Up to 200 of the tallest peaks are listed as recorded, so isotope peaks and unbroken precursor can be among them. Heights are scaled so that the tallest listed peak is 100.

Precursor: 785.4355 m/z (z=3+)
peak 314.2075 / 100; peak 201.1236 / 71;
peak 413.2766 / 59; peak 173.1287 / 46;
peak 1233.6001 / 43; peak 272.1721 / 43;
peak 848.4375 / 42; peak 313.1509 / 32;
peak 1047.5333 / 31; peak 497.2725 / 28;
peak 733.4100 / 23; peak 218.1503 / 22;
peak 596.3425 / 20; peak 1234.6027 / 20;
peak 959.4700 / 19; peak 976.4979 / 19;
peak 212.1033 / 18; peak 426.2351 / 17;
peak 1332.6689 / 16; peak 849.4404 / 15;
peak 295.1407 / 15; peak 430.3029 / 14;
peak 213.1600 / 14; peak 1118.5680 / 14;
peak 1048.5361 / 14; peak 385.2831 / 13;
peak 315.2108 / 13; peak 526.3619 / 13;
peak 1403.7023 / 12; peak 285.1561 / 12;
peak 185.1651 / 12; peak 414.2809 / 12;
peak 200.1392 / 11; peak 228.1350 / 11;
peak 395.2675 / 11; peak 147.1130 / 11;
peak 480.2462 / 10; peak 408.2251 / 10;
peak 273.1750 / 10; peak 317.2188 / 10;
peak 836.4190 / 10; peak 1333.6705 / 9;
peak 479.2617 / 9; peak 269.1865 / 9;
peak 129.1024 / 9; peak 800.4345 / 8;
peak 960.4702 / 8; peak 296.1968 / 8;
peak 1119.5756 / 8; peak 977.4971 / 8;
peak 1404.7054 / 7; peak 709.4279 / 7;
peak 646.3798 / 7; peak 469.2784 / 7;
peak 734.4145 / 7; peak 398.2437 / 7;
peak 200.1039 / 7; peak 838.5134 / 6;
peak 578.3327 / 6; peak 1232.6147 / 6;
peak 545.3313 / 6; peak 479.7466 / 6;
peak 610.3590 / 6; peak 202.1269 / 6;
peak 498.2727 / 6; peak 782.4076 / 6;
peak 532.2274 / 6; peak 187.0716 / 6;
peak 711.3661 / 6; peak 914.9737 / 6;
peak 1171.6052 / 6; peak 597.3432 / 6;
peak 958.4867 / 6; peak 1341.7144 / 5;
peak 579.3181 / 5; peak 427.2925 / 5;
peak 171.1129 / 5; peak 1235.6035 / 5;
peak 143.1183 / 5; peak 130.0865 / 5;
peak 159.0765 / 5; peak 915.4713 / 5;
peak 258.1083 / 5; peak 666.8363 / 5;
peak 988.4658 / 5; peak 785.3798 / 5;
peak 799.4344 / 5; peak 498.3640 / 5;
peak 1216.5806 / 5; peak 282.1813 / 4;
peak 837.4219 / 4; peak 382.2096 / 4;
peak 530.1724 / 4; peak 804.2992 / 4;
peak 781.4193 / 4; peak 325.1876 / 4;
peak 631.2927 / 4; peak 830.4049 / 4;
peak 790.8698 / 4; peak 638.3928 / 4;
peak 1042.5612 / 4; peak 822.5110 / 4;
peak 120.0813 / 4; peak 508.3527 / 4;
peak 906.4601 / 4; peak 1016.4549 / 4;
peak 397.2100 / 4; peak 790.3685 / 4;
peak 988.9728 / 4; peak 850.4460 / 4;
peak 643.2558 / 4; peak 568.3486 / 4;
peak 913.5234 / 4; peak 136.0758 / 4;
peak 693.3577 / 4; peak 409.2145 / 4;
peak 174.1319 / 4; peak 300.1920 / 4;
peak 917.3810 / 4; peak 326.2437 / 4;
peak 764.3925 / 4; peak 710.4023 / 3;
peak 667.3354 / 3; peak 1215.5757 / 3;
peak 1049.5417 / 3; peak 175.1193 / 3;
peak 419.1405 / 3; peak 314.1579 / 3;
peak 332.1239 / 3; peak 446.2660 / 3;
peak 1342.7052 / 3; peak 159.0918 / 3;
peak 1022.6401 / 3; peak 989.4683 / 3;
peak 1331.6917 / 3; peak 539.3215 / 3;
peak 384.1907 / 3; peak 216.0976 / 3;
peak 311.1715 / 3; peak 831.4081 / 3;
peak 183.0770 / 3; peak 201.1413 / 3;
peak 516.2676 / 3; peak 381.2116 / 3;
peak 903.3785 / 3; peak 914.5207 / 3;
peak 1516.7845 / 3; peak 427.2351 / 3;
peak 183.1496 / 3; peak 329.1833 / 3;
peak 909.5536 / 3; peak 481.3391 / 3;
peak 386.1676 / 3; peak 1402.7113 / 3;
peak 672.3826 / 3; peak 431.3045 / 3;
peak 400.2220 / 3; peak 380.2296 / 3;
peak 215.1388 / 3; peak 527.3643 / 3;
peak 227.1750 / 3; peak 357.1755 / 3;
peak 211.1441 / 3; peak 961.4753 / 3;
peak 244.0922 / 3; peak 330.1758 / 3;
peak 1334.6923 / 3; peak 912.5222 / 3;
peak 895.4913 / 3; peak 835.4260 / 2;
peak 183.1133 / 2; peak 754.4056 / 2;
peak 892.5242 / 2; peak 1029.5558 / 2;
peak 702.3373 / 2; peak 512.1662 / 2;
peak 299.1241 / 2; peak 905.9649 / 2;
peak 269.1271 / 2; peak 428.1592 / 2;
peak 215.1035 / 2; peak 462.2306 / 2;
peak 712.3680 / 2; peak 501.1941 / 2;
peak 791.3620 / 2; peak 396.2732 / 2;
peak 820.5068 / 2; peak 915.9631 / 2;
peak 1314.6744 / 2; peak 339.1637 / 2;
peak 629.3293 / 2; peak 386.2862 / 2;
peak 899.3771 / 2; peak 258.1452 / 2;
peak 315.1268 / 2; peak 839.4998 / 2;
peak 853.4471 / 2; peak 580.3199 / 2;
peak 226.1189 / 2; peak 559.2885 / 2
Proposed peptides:
1. SLLVIPNTLAVN(deam)AAQDSTDLVAK - 0.99
Modified residues: deamidation on N12
Chemical formula: C103H176N26O36
Precursor error: +4.5 ppm
Explained intensity: 70%
Bonds covered: 19 of 22
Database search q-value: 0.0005
Protein match: T-complex protein 1 subunit alpha (TCP1, P17987)
Protein positions: 444-466
Order not shown by the fragments: S1-L2, P6-T8
Fragment ions: 147.1130 -> y1 | 218.1503 -> y2 | 317.2188 -> y3 | 430.3029 -> y4 | 545.3313 -> y5 | 646.3798 -> y6 | 733.4100 -> y7 | 848.4375 -> y8 | 976.4979 -> y9 | 1047.5333 -> y10 | 1118.5680 -> y11 | 1233.6001 -> y12 | 1332.6689 -> y13 | 666.8363 -> y13++ | 1403.7023 -> y14 | 1516.7845 -> y15 | 914.9737 -> y18++ | 201.1236 -> b2 | 314.2075 -> b3 | 413.2766 -> b4 | 526.3619 -> b5 | 129.1024 -> y1-H2O | 130.0865 -> y1-NH3 | 200.1392 -> y2-H2O | 300.1920 -> y3-NH3 | 958.4867 -> y9-H2O | 959.4700 -> y9-NH3 | 479.7466 -> y9-H2O++ | 1216.5806 -> y12-NH3 | 905.9649 -> y18-H2O++ | 906.4601 -> y18-NH3++ | 183.1133 -> b2-H2O | 296.1968 -> b3-H2O | 395.2675 -> b4-H2O | 508.3527 -> b5-H2O | 173.1287 -> a2 | 385.2831 -> a4 | 498.3640 -> a5 | 143.1183 -> int AV-CO | 159.0765 -> int N(deam)A-CO | 171.1129 -> int AV | 183.1496 -> int IP-CO | 185.1651 -> int LV-CO | 187.0716 -> int N(deam)A | 200.1039 -> int AQ | 211.1441 -> int IP | 212.1033 -> int PN | 213.1600 -> int LV | 215.1035 -> int VN(deam) | 215.1388 -> int TL | 216.0976 -> int NT | 227.1750 -> int LL | 244.0922 -> int QD | 258.1083 -> int N(deam)AA | 295.1407 -> int PNT-H2O | 311.1715 -> int NTL-H2O | 313.1509 -> int PNT | 325.1876 -> int IPN | 326.2437 -> int LLV | 329.1833 -> int NTL | 357.1755 -> int AVN(deam)A | 386.1676 -> int N(deam)AAQ | 400.2220 -> int NTLA | 419.1405 -> int DSTD | 426.2351 -> int IPNT | 497.2725 -> int PNTLA | 596.3425 -> int PNTLAV | 174.1319 -> a2 13C | 201.1413 -> y2-H2O 13C | 202.1269 -> b2 13C | 315.2108 -> b3 13C | 386.2862 -> a4 13C | 396.2732 -> b4-H2O 13C | 414.2809 -> b4 13C | 427.2351 -> int IPNT 13C | 431.3045 -> y4 13C | 498.2727 -> int PNTLA 13C | 527.3643 -> b5 13C | 597.3432 -> int PNTLAV 13C | 667.3354 -> y13++ 13C | 734.4145 -> y7 13C | 849.4404 -> y8 13C | 850.4460 -> y8 13C2 | 915.4713 -> y18++ 13C | 960.4702 -> y9-NH3 13C | 961.4753 -> y9-NH3 13C2 | 977.4971 -> y9 13C | 1048.5361 -> y10 13C | 1049.5417 -> y10 13C2 | 1119.5756 -> y11 13C | 1234.6027 -> y12 13C | 1235.6035 -> y12 13C2 | 1333.6705 -> y13 13C | 1404.7054 -> y14 13C

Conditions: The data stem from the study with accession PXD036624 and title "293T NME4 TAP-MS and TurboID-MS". The biological material was derived from Homo sapiens. Proteolysis: trypsin. Precursors were fragmented using HCD; instrument: Q Exactive HF.